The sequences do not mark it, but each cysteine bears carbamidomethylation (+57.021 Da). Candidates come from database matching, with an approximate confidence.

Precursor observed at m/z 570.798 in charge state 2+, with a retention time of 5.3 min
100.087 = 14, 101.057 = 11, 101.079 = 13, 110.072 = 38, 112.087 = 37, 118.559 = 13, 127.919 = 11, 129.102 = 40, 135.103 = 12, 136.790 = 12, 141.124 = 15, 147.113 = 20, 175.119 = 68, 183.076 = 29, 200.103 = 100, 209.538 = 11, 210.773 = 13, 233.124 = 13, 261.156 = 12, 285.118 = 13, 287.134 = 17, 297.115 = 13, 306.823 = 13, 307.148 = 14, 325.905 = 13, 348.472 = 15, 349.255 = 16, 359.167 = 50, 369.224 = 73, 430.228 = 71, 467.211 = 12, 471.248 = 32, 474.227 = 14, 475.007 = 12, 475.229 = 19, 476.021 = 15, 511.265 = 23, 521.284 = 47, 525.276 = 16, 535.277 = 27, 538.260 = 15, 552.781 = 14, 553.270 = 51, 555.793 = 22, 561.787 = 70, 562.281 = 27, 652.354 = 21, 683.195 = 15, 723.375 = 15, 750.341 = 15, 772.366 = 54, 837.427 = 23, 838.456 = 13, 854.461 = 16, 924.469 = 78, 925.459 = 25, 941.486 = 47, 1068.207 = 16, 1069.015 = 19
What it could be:
  AQSGGASGRPPR (fairly high, 90%)
Modified residues: none
Elemental formula: C45H77N19O16
Backbone bonds with an ion: 5 of 11
Protein match: COP9 signalosome complex subunit 6 (AXG93_1774s1460, A0A176W4C4)
Position in protein: 28-39
Taxon: Marchantia polymorpha
Order taken from the database: G4-R9
Assigned peaks: immonium R-NH3 112.087, y1 175.119, b2-NH3 183.076, b2 200.103, b3 287.134, y3 369.224, y10(2+) 471.248, b11-NH3(2+) 475.229, y11(2+) 535.277, prec-H2O(2+) 561.787, prec-NH3(2+) 562.281, y6-NH3 652.354, b9 772.366, y9-NH3 837.427, y9 854.461, y10-NH3 924.469, y10 941.486

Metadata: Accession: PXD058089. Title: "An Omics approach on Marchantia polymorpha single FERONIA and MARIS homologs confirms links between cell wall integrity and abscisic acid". Origin (species): Marchantia polymorpha. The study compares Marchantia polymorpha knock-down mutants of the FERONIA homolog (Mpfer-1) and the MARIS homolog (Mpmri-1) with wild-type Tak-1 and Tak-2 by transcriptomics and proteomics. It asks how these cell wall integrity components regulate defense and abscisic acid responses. Proteolytic enzyme: trypsin. Mass spectrometer: Q Exactive Plus. Fragmentation method: HCD.